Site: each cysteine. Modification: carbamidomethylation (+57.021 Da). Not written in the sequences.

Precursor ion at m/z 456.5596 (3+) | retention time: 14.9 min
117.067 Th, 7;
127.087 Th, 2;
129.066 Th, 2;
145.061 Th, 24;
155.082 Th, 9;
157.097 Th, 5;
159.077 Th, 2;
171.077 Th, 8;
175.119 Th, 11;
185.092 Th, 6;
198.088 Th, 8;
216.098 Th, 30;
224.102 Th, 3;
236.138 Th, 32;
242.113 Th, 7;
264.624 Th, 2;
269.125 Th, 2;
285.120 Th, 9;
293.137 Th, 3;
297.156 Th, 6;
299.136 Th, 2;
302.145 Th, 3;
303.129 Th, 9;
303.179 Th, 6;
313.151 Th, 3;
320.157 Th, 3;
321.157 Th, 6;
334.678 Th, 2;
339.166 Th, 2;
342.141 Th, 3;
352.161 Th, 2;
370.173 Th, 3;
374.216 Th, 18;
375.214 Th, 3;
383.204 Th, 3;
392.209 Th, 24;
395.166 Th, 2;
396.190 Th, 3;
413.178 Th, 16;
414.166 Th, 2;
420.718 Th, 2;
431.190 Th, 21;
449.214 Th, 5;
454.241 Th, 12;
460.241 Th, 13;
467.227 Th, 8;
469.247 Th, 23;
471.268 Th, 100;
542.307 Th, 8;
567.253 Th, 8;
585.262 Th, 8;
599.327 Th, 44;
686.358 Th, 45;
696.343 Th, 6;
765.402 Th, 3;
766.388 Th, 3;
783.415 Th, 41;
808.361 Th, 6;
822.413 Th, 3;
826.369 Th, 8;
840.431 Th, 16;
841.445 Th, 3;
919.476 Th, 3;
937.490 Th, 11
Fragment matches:
175.119	y1 +R
303.179	y2 +Q
374.216	y3 +A
471.268	y4 +P
236.138	y4++
542.307	y5 +A
599.327	y6 +G
686.358	y7 +S
783.415	y8 +P
392.209	y8++
840.431	y9 +G
420.718	y9++
937.490	y10 +P
469.247	y10++
145.061	b2 +SG
216.098	b3 +A
303.129	b4 +S
431.190	b5 +Q
585.262	b7 +PG
826.369	b10 +PSG
454.241	y4-NH3
334.678	y7-H2O++
765.402	y8-H2O
766.388	y8-NH3
383.204	y8-H2O++
822.413	y9-H2O
919.476	y10-H2O
460.241	y10-H2O++
198.088	b3-H2O
285.120	b4-H2O
413.178	b5-H2O
414.166	b5-NH3
567.253	b7-H2O
808.361	b10-H2O
117.067	a2
127.087	int. PG-CO
129.066	int. GA
155.082	int. PG
157.097	int. PS-CO
159.077	int. AS
185.092	int. PS
224.102	int. GPS-H2O
242.113	int. GPS
297.156	int. PAQ
299.136	int. GPSG
313.151	int. SQP
339.166	int. PGPS
370.173	int. SQPG
396.190	int. PGPSG
467.227	int. PGPSGA
Sequence: SGASQPGPSGAPAQR - high
PTMs: none; Monoisotopic mass: 1366.6589 Da; Precursor error: -1.4 ppm; Explained intensity: 93%; Taxon: Homo sapiens

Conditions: Species: Homo sapiens. Peptides were fragmented with HCD.